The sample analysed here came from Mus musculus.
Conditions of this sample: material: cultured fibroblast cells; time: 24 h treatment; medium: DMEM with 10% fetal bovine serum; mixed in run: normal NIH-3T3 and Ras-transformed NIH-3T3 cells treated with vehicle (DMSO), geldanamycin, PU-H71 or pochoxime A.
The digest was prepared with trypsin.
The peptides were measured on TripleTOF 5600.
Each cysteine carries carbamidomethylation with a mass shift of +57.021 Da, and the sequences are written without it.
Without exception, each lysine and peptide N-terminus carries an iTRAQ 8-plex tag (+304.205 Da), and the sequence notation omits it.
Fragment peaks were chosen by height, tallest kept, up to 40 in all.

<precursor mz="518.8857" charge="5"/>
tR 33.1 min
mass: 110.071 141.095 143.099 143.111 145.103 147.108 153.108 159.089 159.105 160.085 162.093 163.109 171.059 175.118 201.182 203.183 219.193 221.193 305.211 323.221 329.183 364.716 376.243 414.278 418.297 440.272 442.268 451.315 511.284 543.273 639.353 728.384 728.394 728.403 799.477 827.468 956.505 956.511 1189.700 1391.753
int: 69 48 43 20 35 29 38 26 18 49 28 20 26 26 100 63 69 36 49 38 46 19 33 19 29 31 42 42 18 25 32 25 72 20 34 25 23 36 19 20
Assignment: HSQAVEELADQLEQTKR, probability 90%
Modified residues: only the fixed ones | Calculated mass: 2589.3972 Da | Share of listed intensity explained: 30% | Backbone bonds with an ion: 7 of 16 | Protein: Myosin-9 (Myh9, Q8VDD5) | Precursor neutral mass: 2589.392 Da
Ions assigned: 110.071: H immonium | 175.118: y1 | 305.211: intact tag | 329.183: b3++ | 414.278: a1 | 442.268: b1 | 511.284: b2-H2O | 543.273: b7++ | 639.353: b3-H2O | 728.403: b4 | 827.468: b5 | 956.511: b6 | 1189.700: y7-NH3